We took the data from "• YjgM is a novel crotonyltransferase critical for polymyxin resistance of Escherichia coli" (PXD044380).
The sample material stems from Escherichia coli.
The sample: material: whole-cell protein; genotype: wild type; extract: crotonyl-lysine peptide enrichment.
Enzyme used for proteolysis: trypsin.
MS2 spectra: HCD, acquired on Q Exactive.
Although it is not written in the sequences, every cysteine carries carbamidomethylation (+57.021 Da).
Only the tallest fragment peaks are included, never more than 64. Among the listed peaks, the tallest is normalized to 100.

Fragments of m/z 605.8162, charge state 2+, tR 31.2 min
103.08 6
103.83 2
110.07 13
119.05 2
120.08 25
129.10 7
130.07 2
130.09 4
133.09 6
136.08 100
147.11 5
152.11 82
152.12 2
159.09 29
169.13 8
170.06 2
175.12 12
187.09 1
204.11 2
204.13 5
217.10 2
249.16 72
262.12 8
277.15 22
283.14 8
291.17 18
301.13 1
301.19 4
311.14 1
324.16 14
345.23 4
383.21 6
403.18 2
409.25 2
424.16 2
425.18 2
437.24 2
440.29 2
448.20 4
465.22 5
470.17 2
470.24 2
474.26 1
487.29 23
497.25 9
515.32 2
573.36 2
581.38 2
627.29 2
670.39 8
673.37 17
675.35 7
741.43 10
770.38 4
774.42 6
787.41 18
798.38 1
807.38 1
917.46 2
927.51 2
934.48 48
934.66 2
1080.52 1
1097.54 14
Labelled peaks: y1 +K (147.11) | y2 +G (204.13) | y3 +S (291.17) | y4 +K[+68.0262] (487.29) | y5 +W (673.37) | y6 +N (787.41) | y7 +F (934.48) | y8 +Y (1097.54) | b2 +IY (277.15) | y1-H2O (129.10) | y1-NH3 (130.09) | y6-NH3 (770.38) | y7-NH3 (917.46) | y8-NH3 (1080.52) | a2 (249.16) | int(FN) (262.12) | int(YF-CO) (283.14) | int(NW) (301.13) | int(YF) (311.14) | int(WK[+68.0262]) (383.21) | int(YFN) (425.18) | int(FNW) (448.20) | int(WK[+68.0262]S) (470.24) | int(NWK[+68.0262]) (497.25) | imm. F (120.08) | imm. Y (136.08) | imm. W (159.09)
Proposed sequence: IYFNWK[+68.0262]SGK
Probability correct: 0.99
Not ruled out: none
Mods: crotonylation on K6
Calculated monoisotopic mass: 1209.6182 Da
Error: -0.3 ppm
Matched intensity: 67%
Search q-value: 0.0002
Neutral mass: 1209.618 Da
Residues the ladder does not order: none